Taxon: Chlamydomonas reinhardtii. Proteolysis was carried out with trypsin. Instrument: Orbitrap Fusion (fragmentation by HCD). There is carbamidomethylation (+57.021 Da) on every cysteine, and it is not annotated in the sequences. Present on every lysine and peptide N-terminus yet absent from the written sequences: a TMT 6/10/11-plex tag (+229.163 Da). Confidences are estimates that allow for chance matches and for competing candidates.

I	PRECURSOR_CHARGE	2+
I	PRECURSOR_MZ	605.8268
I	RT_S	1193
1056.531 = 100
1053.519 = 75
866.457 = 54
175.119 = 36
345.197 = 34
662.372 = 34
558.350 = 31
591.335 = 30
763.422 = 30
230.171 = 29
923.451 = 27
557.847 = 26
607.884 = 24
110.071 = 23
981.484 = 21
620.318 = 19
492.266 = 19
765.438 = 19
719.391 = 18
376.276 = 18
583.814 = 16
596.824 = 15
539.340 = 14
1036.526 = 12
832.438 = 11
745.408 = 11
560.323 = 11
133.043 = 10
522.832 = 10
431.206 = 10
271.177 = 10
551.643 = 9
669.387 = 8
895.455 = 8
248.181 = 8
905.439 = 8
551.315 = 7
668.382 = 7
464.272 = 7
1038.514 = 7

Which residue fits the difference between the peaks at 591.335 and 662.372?
Gap 71.037: alanine (A), residue mass 71.037.

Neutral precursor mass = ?
Taking the proton mass 1.00728 off the m/z and then multiplying by 2 gives 1209.639 Da.

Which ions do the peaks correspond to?
Imm-C(cam) = 133.04 | y1 = 175.12 | tag ion = 230.17 | y2-NH3 = 271.18 | b1 = 345.20 | y3-NH3 = 431.21 | a2 = 464.27 | b2 = 492.27 | b3 = 591.34 | prec-H2O 2+ = 596.82 | y5 = 620.32 | b4 = 662.37 | y6 = 719.39 | b5-H2O = 745.41 | b5 = 763.42 | y7 = 866.46 | a6 = 895.46 | b6-H2O = 905.44 | b6 = 923.45 | b7 = 1036.53

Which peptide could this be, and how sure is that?
DFVATCLR
Est. probability: 99%

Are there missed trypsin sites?
No, none.

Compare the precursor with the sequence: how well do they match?
That is an error of +1.0 ppm, since the calculated m/z is 605.8262.

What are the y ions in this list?
y1, y5, y6 and y7.

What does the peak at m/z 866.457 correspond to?
m/z 866.457 corresponds to y7, i.e. the last 7 residues (FVATCLR), charge 1+.